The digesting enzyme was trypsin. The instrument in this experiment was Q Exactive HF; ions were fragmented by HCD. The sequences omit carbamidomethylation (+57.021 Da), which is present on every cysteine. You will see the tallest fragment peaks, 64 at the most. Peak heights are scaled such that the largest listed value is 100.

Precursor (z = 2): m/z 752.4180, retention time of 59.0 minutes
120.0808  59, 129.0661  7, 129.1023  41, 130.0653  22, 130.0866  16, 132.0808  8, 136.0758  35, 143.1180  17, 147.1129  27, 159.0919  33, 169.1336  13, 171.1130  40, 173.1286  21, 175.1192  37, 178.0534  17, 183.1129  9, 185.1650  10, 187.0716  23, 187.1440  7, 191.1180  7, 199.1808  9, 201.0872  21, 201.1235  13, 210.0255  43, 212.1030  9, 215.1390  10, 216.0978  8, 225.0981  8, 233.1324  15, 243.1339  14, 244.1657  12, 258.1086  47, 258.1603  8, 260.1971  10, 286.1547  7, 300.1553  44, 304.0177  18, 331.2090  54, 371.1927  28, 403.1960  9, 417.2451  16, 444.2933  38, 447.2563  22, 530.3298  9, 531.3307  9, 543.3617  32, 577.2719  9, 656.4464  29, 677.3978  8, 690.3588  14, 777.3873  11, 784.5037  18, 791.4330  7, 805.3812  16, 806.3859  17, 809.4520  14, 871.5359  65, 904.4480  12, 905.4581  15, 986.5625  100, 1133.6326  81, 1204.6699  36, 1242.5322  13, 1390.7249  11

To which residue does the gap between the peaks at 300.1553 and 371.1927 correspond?
The observed gap, 71.0374, agrees with the residue mass of alanine (A), 71.0371.

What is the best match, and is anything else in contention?
LGEAFDSQLVIGVR, fairly high

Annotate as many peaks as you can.
y1 (175.1192), y3 (331.2090), y4 (444.2933), y5 (543.3617), y6 (656.4464), y7 (784.5037), y8 (871.5359), y9 (986.5625), y10 (1133.6326), y11 (1204.6699), y13 (1390.7249), b2 (171.1130), b3 (300.1553), b4 (371.1927), a2 (143.1180), internal GE (187.0716), internal EA (201.0872), internal SQ (216.0978), internal GEA (258.1086), immonium F (120.0808)

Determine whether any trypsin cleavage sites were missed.
It has none.

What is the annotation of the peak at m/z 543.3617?
m/z 543.3617 is due to y5, that is, the last 5 residues (VIGVR), charge 1+.

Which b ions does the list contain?
b2, b3 and b4.

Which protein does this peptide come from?
Cullin-5 (CUL5, Q93034), residues 168 to 181.